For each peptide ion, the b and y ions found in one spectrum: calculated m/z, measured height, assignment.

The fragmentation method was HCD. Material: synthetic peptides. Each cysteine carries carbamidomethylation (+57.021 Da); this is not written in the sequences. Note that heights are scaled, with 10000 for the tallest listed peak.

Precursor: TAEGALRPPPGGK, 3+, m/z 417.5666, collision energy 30
(539.804,10000) [y11 2+]
(475.283,7402) [y10 2+]
(552.314,6201) [y6]
(173.092,5801) [b2]
(575.322,4399) [y12 2+]
(455.261,2000) [y5]
(358.208,1700) [y4]
(204.134,1500) [y2]
(949.558,1500) [y10]
(147.113,1400) [y1]
(708.415,1300) [y7]
(821.499,1300) [y8]
(446.772,800) [y9 2+]
(411.253,700) [y8 2+]
(261.156,300) [y3]
(354.711,300) [y7 2+]
(892.536,300) [y9]
(276.661,200) [y6 2+]
(302.135,200) [b3]

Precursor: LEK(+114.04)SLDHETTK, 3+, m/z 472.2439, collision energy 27
(586.799,10000) [y9 2+]
(651.320,7402) [y10 2+]
(243.134,2800) [b2]
(465.730,2100) [y8 2+]
(308.158,2000) [y5 2+]
(930.453,1700) [y8]
(147.113,1300) [y1]
(615.310,1300) [y5]
(730.337,1200) [y6]
(349.208,900) [y3]
(485.272,900) [b3]
(478.251,800) [y4]
(634.810,700) [b10 2+]
(248.160,600) [y2]
(843.421,600) [y7]
(365.672,500) [y6 2+]
(422.214,500) [y7 2+]
(800.415,400) [b6]
(533.762,300) [b8 2+]

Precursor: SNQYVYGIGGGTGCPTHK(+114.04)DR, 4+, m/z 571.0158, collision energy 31
(678.807,10000) [y12 2+]
(867.443,4299) [y6]
(650.297,2600) [y11 2+]
(542.751,2200) [y8 2+]
(621.786,1899) [y10 2+]
(593.275,1801) [y9 2+]
(812.357,1801) [b7]
(434.225,1500) [y6 2+]
(592.273,1200) [b5]
(493.204,1100) [b4]
(532.284,1100) [y3]
(763.860,1000) [y14 2+]
(330.141,900) [b3]
(669.343,900) [y4]
(175.119,800) [y1]
(514.241,800) [y7 2+]
(290.146,600) [y2]
(651.307,600) [y17 3+]
(1084.495,600) [y8]
(770.390,500) [y5]
(1027.474,500) [y7]
(202.082,400) [b2]
(755.336,400) [b6]
(845.392,300) [y15 2+]

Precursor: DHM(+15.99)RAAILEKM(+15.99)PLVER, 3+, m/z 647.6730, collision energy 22
(591.308,10000) [b10 2+]
(613.367,10000) [y5]
(664.826,6667) [b11 2+]
(380.705,3333) [y6 2+]
(760.402,3333) [y6]

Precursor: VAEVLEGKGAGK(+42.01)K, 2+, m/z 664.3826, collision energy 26
(929.541,10000) [y9]
(300.155,8101) [b3]
(816.457,7798) [y8]
(579.330,7500) [y11 2+]
(687.415,7402) [y7]
(614.848,6299) [y12 2+]
(514.809,4700) [y10 2+]
(399.224,3799) [b4]
(1028.610,3601) [y10]
(171.113,3401) [b2]
(502.298,3401) [y5]
(512.308,2200) [b5]
(1157.652,2200) [y11]
(147.113,1700) [y1]
(641.350,1600) [b6]
(465.274,1500) [y9 2+]
(1181.652,1500) [b12]
(374.240,1300) [y3]
(954.525,1000) [b10]
(445.277,800) [y4]
(630.393,400) [y6]
(698.372,400) [b7]
(826.467,400) [b8]
(317.218,300) [y2]
(408.732,200) [y8 2+]

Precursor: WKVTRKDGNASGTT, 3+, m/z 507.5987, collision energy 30
(120.066,10000) [y1]
(650.841,8101) [b12 2+]
(701.365,7798) [b13 2+]
(622.331,2600) [b11 2+]
(315.182,2100) [b2]
(221.113,2000) [y2]
(603.807,1500) [y12 2+]
(578.815,1300) [b10 2+]
(667.855,1100) [y13 2+]
(414.250,1000) [b3]
(457.764,600) [b7 2+]
(543.296,600) [b9 2+]
(554.273,100) [y11 2+]
(799.494,100) [b6]

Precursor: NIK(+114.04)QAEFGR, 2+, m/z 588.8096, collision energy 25
(949.485,10000) [y7]
(475.246,8501) [y7 2+]
(707.347,6699) [y6]
(531.788,6201) [y8 2+]
(470.272,3601) [b3]
(579.289,3301) [y5]
(228.134,2400) [b2]
(508.251,2000) [y4]
(379.209,1899) [y3]
(598.331,1000) [b4]
(232.140,800) [y2]
(175.119,600) [y1]

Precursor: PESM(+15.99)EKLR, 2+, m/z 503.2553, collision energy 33
(779.408,10000) [y6]
(227.103,8159) [b2]
(908.451,5288) [y7]
(175.119,4368) [y1]
(390.208,3679) [y6 2+]
(454.729,2184) [y7 2+]
(416.298,2069) [y3]
(545.341,1954) [y4]
(314.135,1724) [b3]
(692.376,1265) [y5]
(288.203,1035) [y2]
(831.392,575) [b7]
(461.170,345) [b4]
(590.213,345) [b5]
(718.308,345) [b6]

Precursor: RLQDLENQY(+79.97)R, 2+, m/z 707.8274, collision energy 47
(175.119,10000) [y1]
(513.278,9902) [b4]
(755.405,2600) [b6]
(398.251,2400) [b3]
(626.362,2000) [b5]
(869.448,1801) [b7]
(270.192,1600) [b2]
(660.250,1400) [y4]
(902.377,1100) [y6]

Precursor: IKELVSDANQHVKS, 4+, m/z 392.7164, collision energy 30
(234.145,10000) [y2]
(493.239,9404) [y9 2+]
(392.209,8931) [y7 2+]
(371.229,7500) [b3]
(449.723,5835) [y8 2+]
(484.313,5835) [b4]
(393.224,5000) [b7 2+]
(470.272,4644) [y4]
(106.050,3691) [y1]
(712.374,3452) [y6]
(783.411,3333) [y7]
(333.213,2976) [y3]
(242.186,2856) [b2]
(356.690,2500) [y6 2+]
(598.331,1666) [y5]
(898.438,833) [y8]
(985.470,833) [y9]
(485.591,714) [y13 3+]
(583.381,714) [b5]
(329.161,595) [y9 3+]
(542.773,476) [y10 2+]
(299.669,357) [y5 2+]
(235.640,238) [y4 2+]
(238.129,238) [y6 3+]
(292.194,238) [b5 2+]
(242.660,119) [b4 2+]
(335.710,119) [b6 2+]

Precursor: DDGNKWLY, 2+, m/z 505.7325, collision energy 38
(182.081,10000) [y1]
(716.300,5298) [b6]
(231.061,3999) [b2]
(402.126,2200) [b4]
(288.083,1300) [b3]
(530.221,1300) [b5]
(829.384,800) [b7]
(295.165,700) [y2]
(448.219,700) [y7 2+]
(415.196,400) [b7 2+]
(609.340,400) [y4]

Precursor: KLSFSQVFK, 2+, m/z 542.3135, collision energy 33
(842.441,10000) [y7]
(955.525,5782) [y8]
(294.181,4375) [y2]
(147.113,3905) [y1]
(608.340,2500) [y5]
(790.446,2500) [b7]
(755.409,2031) [y6]
(393.250,1718) [y3]
(691.377,1562) [b6]
(242.186,1406) [b2]
(937.514,1250) [b8]
(521.308,625) [y4]
(476.287,469) [b4]
(329.218,312) [b3]